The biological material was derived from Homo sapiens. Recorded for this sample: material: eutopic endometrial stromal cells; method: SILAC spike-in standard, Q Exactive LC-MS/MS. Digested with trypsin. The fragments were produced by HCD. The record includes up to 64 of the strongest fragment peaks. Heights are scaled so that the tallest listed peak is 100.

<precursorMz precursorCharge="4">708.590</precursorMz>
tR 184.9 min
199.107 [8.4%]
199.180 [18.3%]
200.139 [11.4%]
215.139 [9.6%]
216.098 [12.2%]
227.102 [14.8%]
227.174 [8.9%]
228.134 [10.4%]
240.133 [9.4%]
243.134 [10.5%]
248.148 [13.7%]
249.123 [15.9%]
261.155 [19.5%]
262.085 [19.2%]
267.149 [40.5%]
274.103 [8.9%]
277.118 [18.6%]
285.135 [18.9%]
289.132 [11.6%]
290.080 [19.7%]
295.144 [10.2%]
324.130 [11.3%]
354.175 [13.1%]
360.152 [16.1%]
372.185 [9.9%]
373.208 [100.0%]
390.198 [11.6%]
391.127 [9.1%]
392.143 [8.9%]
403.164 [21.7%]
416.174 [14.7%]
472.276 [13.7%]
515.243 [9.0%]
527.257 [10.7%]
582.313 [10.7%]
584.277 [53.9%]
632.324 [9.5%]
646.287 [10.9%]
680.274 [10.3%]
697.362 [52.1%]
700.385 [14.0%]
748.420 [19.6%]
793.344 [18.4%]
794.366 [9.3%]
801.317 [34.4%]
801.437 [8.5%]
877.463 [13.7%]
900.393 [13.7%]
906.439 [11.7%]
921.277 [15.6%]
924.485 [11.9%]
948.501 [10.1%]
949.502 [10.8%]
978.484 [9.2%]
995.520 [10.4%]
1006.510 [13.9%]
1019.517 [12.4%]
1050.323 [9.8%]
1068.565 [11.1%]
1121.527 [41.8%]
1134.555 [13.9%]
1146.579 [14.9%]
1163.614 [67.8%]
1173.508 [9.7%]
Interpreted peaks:
ion	m/z
PAA internal	240.133
y2	261.155
GHE internal	324.130
PAAN internal	354.175
b4	360.152
y3-18	372.185
y3	390.198
TC[+57.0215]E internal	391.127
FED internal	392.143
C[+57.0215]EL internal	403.164
y4	527.257
y11^2	582.313
y5	584.277
y6	697.362
y8	924.485
y17^2	978.484
y9	995.520
y11-17	1146.579
y11	1163.614
Candidates, best first: {"GSNTC[+57.0215]ELIFEDC[+57.0215]KIPAANILGHENK with an M+1 precursor": "fair, 70%", "GSN[+0.9840]TC[+57.0215]ELIFEDC[+57.0215]KIPAANILGHENK": "speculative, 20%"}
Deamidation and a 13C precursor both add about 1 Da.
From protein: Isovaleryl-CoA dehydrogenase, mitochondrial (IVD, P26440)